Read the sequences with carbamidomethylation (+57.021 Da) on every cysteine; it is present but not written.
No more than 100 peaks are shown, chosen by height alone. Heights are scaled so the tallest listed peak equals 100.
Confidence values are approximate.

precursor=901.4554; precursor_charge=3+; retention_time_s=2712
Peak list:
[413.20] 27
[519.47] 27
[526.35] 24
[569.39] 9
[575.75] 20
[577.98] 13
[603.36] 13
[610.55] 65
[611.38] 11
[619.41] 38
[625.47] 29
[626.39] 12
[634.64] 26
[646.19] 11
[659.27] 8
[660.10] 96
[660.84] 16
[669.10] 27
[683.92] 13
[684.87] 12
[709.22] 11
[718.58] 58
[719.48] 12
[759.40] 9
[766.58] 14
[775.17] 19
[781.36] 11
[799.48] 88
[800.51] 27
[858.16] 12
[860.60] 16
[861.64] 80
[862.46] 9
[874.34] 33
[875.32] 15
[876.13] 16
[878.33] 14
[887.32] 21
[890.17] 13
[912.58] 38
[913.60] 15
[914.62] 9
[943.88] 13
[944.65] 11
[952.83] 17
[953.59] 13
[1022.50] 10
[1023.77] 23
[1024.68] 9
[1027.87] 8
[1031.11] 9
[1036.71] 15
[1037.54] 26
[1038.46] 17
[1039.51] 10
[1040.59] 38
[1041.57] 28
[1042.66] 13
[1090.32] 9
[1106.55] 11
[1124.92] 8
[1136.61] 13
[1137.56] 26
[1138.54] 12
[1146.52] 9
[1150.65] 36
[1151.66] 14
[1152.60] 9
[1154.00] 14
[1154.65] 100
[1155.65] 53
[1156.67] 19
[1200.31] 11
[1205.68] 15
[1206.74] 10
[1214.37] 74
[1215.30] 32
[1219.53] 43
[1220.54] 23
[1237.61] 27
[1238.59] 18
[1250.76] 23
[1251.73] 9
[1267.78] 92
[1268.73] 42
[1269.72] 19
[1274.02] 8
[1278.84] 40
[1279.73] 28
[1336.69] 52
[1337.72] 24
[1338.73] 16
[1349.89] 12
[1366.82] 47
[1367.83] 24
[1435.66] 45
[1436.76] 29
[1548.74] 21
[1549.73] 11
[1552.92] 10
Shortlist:
  R[Methyl]MPCAEDYLSVVLNQLCVLHE[Methyl]K | 55%
  RMPCAE[Methyl]DYLSVVLNQLCVLHE[Methyl]K | 30%
Organism: Homo sapiens; Neutral mass: 2701.344 Da
What each peak is (best match): 1154.65 = y9 | 660.10 = b11-H2O²⁺ | 1267.78 = y10 | 799.48 = y6 | 610.55 = y15³⁺ | 718.58 = b12²⁺ | 1155.65 = y9 iso1 | 1336.69 = b11 | 1366.82 = y11 | 1435.66 = b12 | 1268.73 = y10 iso1 | 1278.84 = b21²⁺ | 912.58 = y7 | 1040.59 = y8 | 619.41 = b10²⁺ | 1150.65 = b9 | 874.34 = b7 | 1436.76 = b12 iso1 | 1041.57 = y8 iso1 | 1237.61 = b10 | 669.10 = b11²⁺ | 519.47 = b8²⁺ | 800.51 = y6 iso1 | 1037.54 = b8 or y17²⁺ | 1337.72 = b11 iso1 | 1367.83 = y11 iso1 | 1250.76 = y10-NH3 | 1548.74 = b13 | 775.17 = b13²⁺ | 1238.59 = b10 iso1 | 952.83 = b16²⁺ | 875.32 = b7 iso1 | 913.60 = y7 iso1 | 1151.66 = b9 iso1 | 577.98 = y9²⁺ | 1136.61 = y9-H2O | 683.92 = y11²⁺ | 1549.73 = b13 iso1 | 1552.92 = y13 | 759.40 = b6 | 1251.73 = y10-NH3 iso1

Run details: The specimen is from Homo sapiens. Recorded for this sample: clinical group: herniated disc. Digestion was done with trypsin. Peptides were fragmented with CID and the spectra were recorded on LTQ Orbitrap Velos. Fragments were measured at unit resolution, so match them within 0.5 m/z.